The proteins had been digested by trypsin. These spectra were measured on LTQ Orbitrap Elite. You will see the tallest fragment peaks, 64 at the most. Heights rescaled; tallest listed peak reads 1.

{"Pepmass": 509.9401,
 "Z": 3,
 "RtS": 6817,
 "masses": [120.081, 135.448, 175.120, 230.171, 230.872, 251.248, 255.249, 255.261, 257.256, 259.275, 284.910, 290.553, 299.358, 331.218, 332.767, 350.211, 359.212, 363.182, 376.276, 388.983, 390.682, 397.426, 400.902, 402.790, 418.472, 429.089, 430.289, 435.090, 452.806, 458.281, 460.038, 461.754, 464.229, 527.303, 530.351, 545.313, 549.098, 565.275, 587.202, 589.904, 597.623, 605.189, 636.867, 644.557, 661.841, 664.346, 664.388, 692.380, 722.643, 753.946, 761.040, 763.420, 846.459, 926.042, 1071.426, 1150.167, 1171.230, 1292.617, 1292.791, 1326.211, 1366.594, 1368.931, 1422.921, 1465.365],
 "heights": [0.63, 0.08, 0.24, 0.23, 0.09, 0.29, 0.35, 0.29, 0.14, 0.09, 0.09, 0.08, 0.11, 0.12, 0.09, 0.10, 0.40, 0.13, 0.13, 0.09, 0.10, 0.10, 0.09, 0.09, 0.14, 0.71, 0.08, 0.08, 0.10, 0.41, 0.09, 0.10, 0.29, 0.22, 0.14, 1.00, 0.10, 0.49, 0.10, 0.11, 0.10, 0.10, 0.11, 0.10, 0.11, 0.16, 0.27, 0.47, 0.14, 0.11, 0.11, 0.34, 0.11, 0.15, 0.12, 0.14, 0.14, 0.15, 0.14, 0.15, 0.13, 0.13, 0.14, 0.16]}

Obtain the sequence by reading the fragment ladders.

Precursor m/z 509.9401, charge 3+, neutral mass 1526.798 Da.

y series, read from the C-terminus, beginning at water plus a proton (19.018):
y1 175.120: +156.102 = R
y3 363.182: +188.062 = a gap that fits G + M, or S + T (order open)
y4 464.229: +101.047 = T
y5 565.275: +101.046 = T
y6 664.346: +99.071 = V
Remainder from the last y ion to MH+: 863.46 = a gap that this step does not resolve

b-ion ladder, read starting at the N-terminus, from a single proton (1.007):
b1 359.212: +358.205 = E with the terminal +229.16
b2 458.281: +99.069 = V
b3 545.313: +87.032 = S
b4 692.380: +147.067 = F
b5 763.420: +71.040 = A

Given the precursor mass, the b ion at 763.420 and the y ion at 664.346 break bonds that are 101.05 apart: T

From these steps alone: [TMT6plex]-EVSFATVTT[gap 188.062]R.

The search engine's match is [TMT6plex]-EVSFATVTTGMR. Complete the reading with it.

- GM: calculated 188.062, observed 188.062
Its calculated mass is 1526.797 Da, and the precursor gives 1526.798.

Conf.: firm
Matched peaks: 120.081 -> F immonium, 175.120 -> y1, 230.171 -> whole tag, 331.218 -> a1, 359.212 -> b1, 363.182 -> y3, 430.289 -> a2, 458.281 -> b2, 464.229 -> y4, 527.303 -> b3-H2O, 545.313 -> b3, 565.275 -> y5, 664.346 -> y6, 664.388 -> a4, 692.380 -> b4, 763.420 -> b5, 846.459 -> b6-H2O